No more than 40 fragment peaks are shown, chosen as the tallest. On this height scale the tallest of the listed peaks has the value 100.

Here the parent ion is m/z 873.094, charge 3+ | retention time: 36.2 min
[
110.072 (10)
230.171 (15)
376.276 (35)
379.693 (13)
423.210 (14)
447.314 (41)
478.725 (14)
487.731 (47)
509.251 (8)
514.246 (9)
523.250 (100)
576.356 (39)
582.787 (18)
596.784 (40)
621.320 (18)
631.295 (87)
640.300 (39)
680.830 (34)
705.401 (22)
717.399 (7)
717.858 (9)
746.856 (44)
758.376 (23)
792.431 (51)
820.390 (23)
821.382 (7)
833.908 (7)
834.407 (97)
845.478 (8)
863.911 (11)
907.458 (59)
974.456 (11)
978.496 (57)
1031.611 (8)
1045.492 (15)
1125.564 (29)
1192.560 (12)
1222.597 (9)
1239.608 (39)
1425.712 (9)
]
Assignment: (+229.16)-NNYHSEAFSVNFADSEEAK(+229.16)
Assignment confidence: confident, 99%
Calculated monoisotopic mass: 2616.2498 Da
Bond coverage: 16 of 18
Precursor neutral mass: 2616.260 Da
Stretches of unproven order: N1-Y3
What each peak is:
[
110.072 (10) "imm(H)"
230.171 (15) "whole tag"
376.276 (35) "y1"
379.693 (13) "b4(2+)"
423.210 (14) "b5(2+)"
447.314 (41) "y2"
478.725 (14) "b6-H2O(2+)"
487.731 (47) "b6(2+)"
509.251 (8) "none"
514.246 (9) "b7-H2O(2+)"
523.250 (100) "b7(2+)"
576.356 (39) "y3"
582.787 (18) "none"
596.784 (40) "b8(2+)"
621.320 (18) "b3"
631.295 (87) "b9-H2O(2+)"
640.300 (39) "b9(2+)"
680.830 (34) "b10-H2O(2+)"
705.401 (22) "y4"
717.399 (7) "none"
717.858 (9) "none"
746.856 (44) "b11(2+)"
758.376 (23) "b4"
792.431 (51) "y5"
820.390 (23) "b12(2+)"
821.382 (7) "none"
833.908 (7) "none"
834.407 (97) "none"
845.478 (8) "none"
863.911 (11) "none"
907.458 (59) "y6"
974.456 (11) "b6"
978.496 (57) "y7"
1031.611 (8) "none"
1045.492 (15) "b7"
1125.564 (29) "y8"
1192.560 (12) "b8"
1222.597 (9) "none"
1239.608 (39) "y9"
1425.712 (9) "y11"
]

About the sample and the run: The specimen is from Rattus norvegicus. Sample conditions: material: adenohypophysis; multiplexed conditions: negative control and GnRH (gonadorelin) treated. Peptides were produced with trypsin as the protease. Peptides were fragmented with HCD and the spectra were recorded on Q Exactive HF.